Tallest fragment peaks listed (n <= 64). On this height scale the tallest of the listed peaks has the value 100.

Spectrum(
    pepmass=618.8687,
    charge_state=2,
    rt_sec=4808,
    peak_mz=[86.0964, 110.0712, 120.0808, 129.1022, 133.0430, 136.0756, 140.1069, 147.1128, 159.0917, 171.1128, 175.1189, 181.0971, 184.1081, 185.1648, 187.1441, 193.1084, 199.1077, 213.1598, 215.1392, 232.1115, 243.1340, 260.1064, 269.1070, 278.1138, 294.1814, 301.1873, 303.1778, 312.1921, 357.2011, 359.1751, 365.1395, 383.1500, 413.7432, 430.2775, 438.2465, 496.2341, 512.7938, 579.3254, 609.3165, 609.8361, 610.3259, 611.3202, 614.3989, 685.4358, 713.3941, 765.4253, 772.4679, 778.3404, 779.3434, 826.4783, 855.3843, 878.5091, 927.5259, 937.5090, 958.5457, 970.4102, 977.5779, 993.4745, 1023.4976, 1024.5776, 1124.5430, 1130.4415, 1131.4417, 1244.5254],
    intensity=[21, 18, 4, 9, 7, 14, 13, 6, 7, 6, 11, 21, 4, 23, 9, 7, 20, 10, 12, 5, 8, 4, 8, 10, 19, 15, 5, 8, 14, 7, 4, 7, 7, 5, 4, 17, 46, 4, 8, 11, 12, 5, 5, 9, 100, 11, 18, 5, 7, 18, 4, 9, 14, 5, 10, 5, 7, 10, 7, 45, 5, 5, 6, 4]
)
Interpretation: VLPTIPK(prop)EQR (strong)
Mods: propionylation on K7
Monoisotopic mass: 1235.7238 Da
Error: -0.7 ppm
Explained intensity: 53%
Species: Homo sapiens
Measured neutral mass: 1235.723 Da
Residues whose order the peaks leave open: V1-L2, P6-E8
Peak identities: [(86.0964, "Imm-L/I"), (171.1128, "internal PT-CO"), (175.1189, "y1"), (181.0971, "internal PT-H2O"), (185.1648, "a2"), (187.1441, "internal TI-CO"), (199.1077, "internal PT"), (213.1598, "b2"), (215.1392, "internal TI"), (294.1814, "internal LPT-H2O"), (303.1778, "y2"), (312.1921, "internal LPT"), (357.2011, "y5(2+)"), (413.7432, "y6(2+)"), (512.7938, "y8(2+)"), (713.3941, "y5"), (826.4783, "y6"), (927.5259, "y7"), (1024.5776, "y8")]

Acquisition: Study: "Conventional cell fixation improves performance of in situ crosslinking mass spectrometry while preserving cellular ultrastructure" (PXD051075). Organisms in this study: Escherichia coli and Homo sapiens. The sample: strain: A549; material: cells; treatment: 4% formaldehyde fixation; dose: 1 mM labeling reagent; time: 30 min labeling; medium: Ham's F-12K with 10% FBS. The protease used was trypsin. Fragmentation was carried out by HCD, with Orbitrap Eclipse as the instrument.